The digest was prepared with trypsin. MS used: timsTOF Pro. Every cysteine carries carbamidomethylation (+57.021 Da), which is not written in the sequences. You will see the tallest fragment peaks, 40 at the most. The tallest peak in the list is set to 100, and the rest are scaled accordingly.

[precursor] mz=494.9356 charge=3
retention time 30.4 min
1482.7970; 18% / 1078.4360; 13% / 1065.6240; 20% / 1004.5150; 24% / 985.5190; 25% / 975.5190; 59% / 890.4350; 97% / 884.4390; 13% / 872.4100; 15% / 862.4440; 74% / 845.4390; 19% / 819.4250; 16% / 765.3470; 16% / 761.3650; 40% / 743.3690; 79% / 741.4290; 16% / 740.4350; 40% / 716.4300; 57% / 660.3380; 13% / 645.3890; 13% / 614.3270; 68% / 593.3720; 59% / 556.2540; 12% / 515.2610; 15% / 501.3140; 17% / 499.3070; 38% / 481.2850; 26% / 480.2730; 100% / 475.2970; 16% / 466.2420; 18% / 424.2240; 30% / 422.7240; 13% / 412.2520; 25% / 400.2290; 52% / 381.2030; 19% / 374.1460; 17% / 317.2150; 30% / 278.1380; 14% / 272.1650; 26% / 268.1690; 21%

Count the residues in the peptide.
Number of residues: 12.

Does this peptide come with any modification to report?
No, nothing to report.

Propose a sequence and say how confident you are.
* RKDVDEFIYIGK, 0.99

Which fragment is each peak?
mz,ion
317.2150,y3
400.2290,b3
424.2240,int. FIY
480.2730,y4
481.2850,b4-H2O
499.3070,b4
593.3720,y5
614.3270,b5
660.3380,b11-NH3++
740.4350,y6
743.3690,b6
862.4440,a7
872.4100,b7-H2O
890.4350,b7
985.5190,b8-H2O
1482.7970,parent

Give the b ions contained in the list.
b3, b4, b5, b6 and b7.

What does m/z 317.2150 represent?
m/z 317.2150 is y3: the last 3 residues (IGK), charge 1+.

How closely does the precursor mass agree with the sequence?
The mass error is -1.9 ppm, as the calculated m/z is 494.9366.